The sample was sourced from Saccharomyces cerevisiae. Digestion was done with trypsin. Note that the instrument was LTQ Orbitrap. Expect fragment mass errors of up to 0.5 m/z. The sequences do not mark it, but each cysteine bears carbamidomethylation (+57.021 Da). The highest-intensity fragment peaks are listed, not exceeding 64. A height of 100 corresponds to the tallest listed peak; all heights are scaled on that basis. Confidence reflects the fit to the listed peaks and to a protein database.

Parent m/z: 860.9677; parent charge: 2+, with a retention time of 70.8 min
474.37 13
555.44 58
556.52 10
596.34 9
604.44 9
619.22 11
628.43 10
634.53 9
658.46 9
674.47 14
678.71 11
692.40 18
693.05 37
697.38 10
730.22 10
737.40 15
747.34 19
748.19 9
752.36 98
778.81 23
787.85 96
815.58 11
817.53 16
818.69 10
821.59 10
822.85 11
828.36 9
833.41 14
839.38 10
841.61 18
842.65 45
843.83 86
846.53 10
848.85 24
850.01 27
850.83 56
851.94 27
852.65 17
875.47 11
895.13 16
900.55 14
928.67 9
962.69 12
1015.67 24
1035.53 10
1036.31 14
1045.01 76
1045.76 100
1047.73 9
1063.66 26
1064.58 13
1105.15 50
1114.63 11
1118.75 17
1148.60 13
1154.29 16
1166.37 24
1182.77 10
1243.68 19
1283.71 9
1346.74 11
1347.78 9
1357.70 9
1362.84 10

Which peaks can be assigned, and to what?
y4 = 474.37, y6 +IA = 658.46, y8 +QN = 900.55, y9 +D = 1015.67, y10 +V = 1114.63, y11 +E = 1243.68, b7 = 821.59, b9 +QN = 1063.66, b12 +IAV = 1346.74, b9 isotope = 1064.58, b12 isotope = 1347.78

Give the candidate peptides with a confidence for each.
1. INHLEVDQNIAVISR	99%

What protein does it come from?
U3 small nucleolar RNA-associated protein 4 (UTP4, Q06679), residues 531 to 545.